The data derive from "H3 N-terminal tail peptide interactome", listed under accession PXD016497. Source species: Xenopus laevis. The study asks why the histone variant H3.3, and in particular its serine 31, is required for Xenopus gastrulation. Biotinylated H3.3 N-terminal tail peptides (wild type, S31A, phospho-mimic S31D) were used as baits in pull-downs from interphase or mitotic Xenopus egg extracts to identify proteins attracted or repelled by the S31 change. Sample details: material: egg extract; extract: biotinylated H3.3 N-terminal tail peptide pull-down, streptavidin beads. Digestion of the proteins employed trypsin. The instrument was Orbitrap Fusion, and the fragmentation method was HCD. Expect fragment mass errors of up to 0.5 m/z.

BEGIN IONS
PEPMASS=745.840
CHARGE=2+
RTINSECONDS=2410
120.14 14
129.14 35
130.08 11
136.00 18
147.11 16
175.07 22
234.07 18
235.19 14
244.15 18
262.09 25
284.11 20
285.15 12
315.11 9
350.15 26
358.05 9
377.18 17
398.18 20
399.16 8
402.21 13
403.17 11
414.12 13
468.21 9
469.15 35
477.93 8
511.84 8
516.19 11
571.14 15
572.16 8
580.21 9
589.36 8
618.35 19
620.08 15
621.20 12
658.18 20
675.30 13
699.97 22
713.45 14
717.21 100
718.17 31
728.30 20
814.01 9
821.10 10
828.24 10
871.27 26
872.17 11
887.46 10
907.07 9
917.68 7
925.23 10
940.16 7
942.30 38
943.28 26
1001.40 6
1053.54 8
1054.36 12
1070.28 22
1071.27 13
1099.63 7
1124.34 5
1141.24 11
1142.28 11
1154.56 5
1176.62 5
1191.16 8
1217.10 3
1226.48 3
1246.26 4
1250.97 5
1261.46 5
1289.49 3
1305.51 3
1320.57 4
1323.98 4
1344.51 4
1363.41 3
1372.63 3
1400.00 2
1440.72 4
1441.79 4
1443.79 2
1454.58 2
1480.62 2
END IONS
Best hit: NFDLNAVPC[+47.9847]ANHK
Assignment confidence: 85%
Runners-up: something else [15%]
Mods: trioxidation on C9
Elemental formula: C62H95N19O22S
Intensity explained: 42%
Backbone bonds with an ion: 11 of 12
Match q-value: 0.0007
Protein match: acetyl-CoA carboxylase (LOC108715603, A0A1L8HZX3)
Organism: Xenopus laevis
Precursor neutral mass: 1489.665 Da
Order not shown by the fragments: N1-F2
Assigned peaks: immonium F = 120.14 | y1-H2O = 129.14 | y1 = 147.11 | a2 = 234.07 | b2-H2O = 244.15 | b2 = 262.09 | y2 = 284.11 | b3 = 377.18 | y3 = 398.18 | y4 = 469.15 | y5 = 620.08 | b6-NH3 = 658.18 | b6 = 675.30 | y6 = 717.21 | y6 isotope = 718.17 | b8 = 871.27 | b8 isotope = 872.17 | y8 = 887.46 | y9 = 1001.40 | b12 = 1344.51